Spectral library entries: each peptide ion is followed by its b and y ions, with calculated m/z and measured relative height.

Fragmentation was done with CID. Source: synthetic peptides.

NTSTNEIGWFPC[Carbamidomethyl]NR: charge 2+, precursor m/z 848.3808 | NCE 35
```
289.162;1 y2
303.130;1 b3
404.178;1 b4
449.193;2 y3
518.221;1 b5
525.253;1 y8++
546.245;100 y4
589.774;1 y9++
647.263;5 b6
693.314;77 y5
697.320;1 y11++
740.836;6 y12++
760.347;10 b7
791.359;3 y13++
817.369;4 b8
879.393;12 y6
936.414;50 y7
1003.448;21 b9
1049.499;14 y8
1150.516;34 b10
1178.541;4 y9
1247.569;1 b11
1292.584;4 y10
1393.632;2 y11
1407.600;1 b12
1480.664;2 y12
1521.643;2 b13
```

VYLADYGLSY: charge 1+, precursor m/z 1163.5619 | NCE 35
```
376.223;1 b3
382.197;1 y3
439.219;1 y4
447.260;1 b4
562.287;5 b5
602.282;8 y5
717.309;6 y6
725.350;20 b6
782.372;21 b7
788.346;6 y7
895.456;100 b8
901.430;10 y8
982.488;66 b9
1064.494;1 y9
```

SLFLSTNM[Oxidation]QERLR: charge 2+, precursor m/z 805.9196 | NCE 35
```
288.203;24 y2
348.192;53 b3
444.304;100 y3
461.276;20 b4
481.745;9 y7++
532.269;17 y8++
548.308;14 b5
573.347;9 y4
632.327;27 y10++
649.356;10 b6
662.322;8 b11++
701.405;20 y5
705.862;22 y11++
762.404;75 y12++
763.398;51 b7
848.441;10 y6
910.434;6 b8
962.484;3 y7
1038.492;6 b9
1063.531;4 y8
1150.563;20 y9
1167.535;16 b10
1263.647;3 y10
1323.636;11 b11
1410.716;3 y11
1436.720;43 b12
```

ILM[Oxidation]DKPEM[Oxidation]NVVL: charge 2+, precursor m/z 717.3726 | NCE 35
```
227.175;1 b2
231.170;5 y2
330.239;1 y3
374.211;2 b3
422.218;1 b7++
444.282;1 y4
473.257;1 y8++
489.238;7 b4
495.735;1 b8++
552.757;8 b9++
591.317;1 y5
602.291;90 b10++
604.289;4 y10++
617.333;14 b5
651.825;100 b11++
660.831;1 y11++
817.412;5 y7
843.428;2 b7
945.507;2 y8
990.463;3 b8
1060.534;2 y9
1104.506;2 b9
1203.575;18 b10
1207.570;2 y10
1302.643;1 b11
```

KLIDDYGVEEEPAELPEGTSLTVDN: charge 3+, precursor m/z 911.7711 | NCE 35
```
293.166;1 b5++
347.156;4 y3
355.270;3 b3
403.208;2 b7++
448.204;4 y4
470.297;7 b4
517.264;4 b9++
561.288;9 y5
581.785;6 b10++
585.324;5 b5
646.306;22 b11++
648.320;11 y6
730.351;24 b13++
748.388;15 b6
749.368;12 y7
794.872;73 b14++
805.409;16 b7
806.389;19 y8
851.415;100 b15++
904.477;97 b8
935.432;8 y9
964.462;14 b17++
1032.484;87 y10
1033.520;63 b9
1043.497;26 b19++
1143.555;43 b21++
1145.568;64 y11
1162.563;22 b10
1194.079;32 b22++
1274.611;7 y12
1291.605;17 b11
1345.648;1 y13
1388.658;5 b12
1442.701;12 y14
1571.744;3 y15
1588.738;1 b14
1700.786;1 y16
1701.822;1 b15
```